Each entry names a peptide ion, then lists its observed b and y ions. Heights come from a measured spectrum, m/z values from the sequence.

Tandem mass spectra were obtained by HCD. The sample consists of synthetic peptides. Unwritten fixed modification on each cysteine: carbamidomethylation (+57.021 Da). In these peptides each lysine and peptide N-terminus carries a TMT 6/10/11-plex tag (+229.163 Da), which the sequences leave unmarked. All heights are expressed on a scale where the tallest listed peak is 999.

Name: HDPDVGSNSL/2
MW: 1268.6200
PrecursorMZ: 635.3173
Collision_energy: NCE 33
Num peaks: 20
132.102 70 y1
219.134 380 y2
333.177 90 y3
367.229 190 b1
397.206 360 b5²⁺
420.209 30 y4
425.716 719 b6²⁺
469.232 320 b7²⁺
477.230 60 y5
482.256 989 b2
526.254 430 b8²⁺
569.770 579 b9²⁺
576.299 40 y6
579.309 40 b3
694.336 999 b4
788.378 60 y8
793.404 749 b5
850.426 460 b6
937.458 340 b7
1051.501 200 b8

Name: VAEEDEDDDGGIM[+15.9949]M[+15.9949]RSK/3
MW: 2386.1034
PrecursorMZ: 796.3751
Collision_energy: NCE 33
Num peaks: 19
310.208 280 y3²⁺
329.239 979 b1
376.276 420 y1
383.726 20 y4²⁺
400.276 579 b2
463.308 659 y2
529.318 599 b3
570.807 100 y8²⁺
619.409 60 y3
658.361 440 b4
773.388 999 b5
902.430 280 b6
962.909 20 b15²⁺
1017.457 539 b7
1132.484 519 b8
1247.511 739 b9
1304.533 100 b10
1361.554 400 b11
1474.638 100 b12

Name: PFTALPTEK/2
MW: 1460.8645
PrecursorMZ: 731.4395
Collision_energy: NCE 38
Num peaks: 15
327.223 20 b1
376.276 370 y1
474.291 220 b2
505.318 110 y2
575.339 310 b3
606.366 50 y3
646.376 589 b4
703.419 999 y4
759.460 440 b5
816.503 150 y5
887.540 90 y6
957.561 10 b7
988.588 70 y7
1086.603 30 b8
1135.656 30 y8

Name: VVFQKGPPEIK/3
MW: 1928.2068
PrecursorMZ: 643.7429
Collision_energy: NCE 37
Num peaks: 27
329.239 869 b1
358.231 90 y4²⁺
376.276 629 y1
406.758 260 y5²⁺
428.307 569 b2
489.360 450 y2
530.850 609 b5²⁺
559.360 999 b6²⁺
575.375 310 b3
607.887 160 b7²⁺
613.897 360 y7²⁺
618.402 140 y3
677.927 290 y8²⁺
703.434 300 b4
715.455 599 y4
720.934 589 b9²⁺
751.461 569 y9²⁺
777.476 210 b10²⁺
800.995 889 y10²⁺
812.508 829 y5
869.529 889 y6
1060.692 100 b5
1117.713 190 b6
1226.787 70 y7
1354.846 30 y8
1440.861 40 b9
1600.983 40 y10